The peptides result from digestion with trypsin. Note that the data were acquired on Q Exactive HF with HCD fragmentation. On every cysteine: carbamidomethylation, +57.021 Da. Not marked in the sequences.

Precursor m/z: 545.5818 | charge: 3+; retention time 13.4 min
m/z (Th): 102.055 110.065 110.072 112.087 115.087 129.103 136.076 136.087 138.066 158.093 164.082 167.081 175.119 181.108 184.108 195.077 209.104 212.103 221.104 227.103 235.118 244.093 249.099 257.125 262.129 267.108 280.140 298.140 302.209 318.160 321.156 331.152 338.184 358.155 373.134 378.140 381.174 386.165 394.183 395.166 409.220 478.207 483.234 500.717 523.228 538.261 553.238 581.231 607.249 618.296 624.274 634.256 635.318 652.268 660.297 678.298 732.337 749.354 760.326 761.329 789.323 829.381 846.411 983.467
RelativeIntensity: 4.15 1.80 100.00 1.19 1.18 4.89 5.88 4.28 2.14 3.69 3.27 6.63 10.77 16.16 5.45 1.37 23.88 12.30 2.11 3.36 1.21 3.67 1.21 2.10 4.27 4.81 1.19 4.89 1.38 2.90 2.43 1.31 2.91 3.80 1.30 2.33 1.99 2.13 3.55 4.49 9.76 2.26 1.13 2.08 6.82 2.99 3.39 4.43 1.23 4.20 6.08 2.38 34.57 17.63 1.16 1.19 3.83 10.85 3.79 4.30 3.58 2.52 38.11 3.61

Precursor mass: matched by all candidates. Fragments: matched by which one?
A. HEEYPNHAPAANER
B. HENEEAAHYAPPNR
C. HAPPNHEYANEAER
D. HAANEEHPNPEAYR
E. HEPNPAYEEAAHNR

Answer: D
Per candidate, the matched b and y ions number 3 for A, 3 for B, 4 for C, 18 for D and 4 for E.

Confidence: 99%
Identified fragments:
102.055  imm. E
110.072  imm. H
112.087  imm. R-NH3
136.076  imm. Y
158.093  y1-NH3
175.119  y1
181.108  a2
184.108  internal-PN-CO
209.104  b2
212.103  internal-PN
227.103  internal-PE
235.118  internal-HP
244.093  internal-NE
249.099  internal-EH-H2O
257.125  internal-AAN
262.129  b3-H2O
267.108  internal-EH
280.140  b3
298.140  internal-PEA
318.160  y5²⁺
321.156  y2-NH3
338.184  y2
373.134  internal-NEE
386.165  b7-H2O²⁺
394.183  b4
395.166  b7²⁺
409.220  y3
478.207  internal-EHPN
483.234  y8-H2O²⁺
500.717  b9²⁺
523.228  b5
538.261  y4
618.296  y5-NH3
624.274  a6
634.256  b6-H2O
635.318  y5
652.268  b6
678.298  y11²⁺
732.337  y6-NH3
749.354  y6
761.329  a7
789.323  b7
829.381  y7-NH3
846.411  y7
983.467  y8